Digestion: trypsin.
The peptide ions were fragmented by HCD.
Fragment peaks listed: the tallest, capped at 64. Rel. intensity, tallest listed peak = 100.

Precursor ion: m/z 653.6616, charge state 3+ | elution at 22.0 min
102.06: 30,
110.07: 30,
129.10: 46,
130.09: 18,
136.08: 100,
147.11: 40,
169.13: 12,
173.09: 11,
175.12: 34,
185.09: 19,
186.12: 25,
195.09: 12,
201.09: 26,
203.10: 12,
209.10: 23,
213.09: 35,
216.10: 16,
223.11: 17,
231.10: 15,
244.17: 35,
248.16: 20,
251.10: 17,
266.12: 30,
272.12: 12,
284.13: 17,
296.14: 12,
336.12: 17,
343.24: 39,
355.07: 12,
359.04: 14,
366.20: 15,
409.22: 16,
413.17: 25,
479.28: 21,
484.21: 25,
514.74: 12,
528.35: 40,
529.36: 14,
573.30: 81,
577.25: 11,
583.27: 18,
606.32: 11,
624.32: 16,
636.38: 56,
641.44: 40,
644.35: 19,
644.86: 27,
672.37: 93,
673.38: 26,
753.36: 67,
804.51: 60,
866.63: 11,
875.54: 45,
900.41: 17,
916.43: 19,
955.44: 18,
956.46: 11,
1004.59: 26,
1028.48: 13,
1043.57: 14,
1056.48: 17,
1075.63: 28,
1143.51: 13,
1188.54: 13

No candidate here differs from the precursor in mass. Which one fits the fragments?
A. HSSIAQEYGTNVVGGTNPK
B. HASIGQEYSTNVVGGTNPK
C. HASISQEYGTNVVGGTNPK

C. Matched b and y ions by option: 9 for A, 8 for B and 12 for C.

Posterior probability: 0.99
Peak labels: {"y1": 147.11, "y2": 244.17, "y6": 573.30, "y7": 672.37, "y11": 1043.57, "b2": 209.10, "b3": 296.14, "b4": 409.22, "b6": 624.32, "b7": 753.36, "b8": 916.43, "b11": 1188.54, "y1-H2O": 129.10, "y1-NH3": 130.09, "b6-H2O": 606.32, "b9-H2O": 955.44, "b10-H2O": 1056.48, "internal GGT": 216.10, "imm E": 102.06, "imm H": 110.07, "imm Y": 136.08}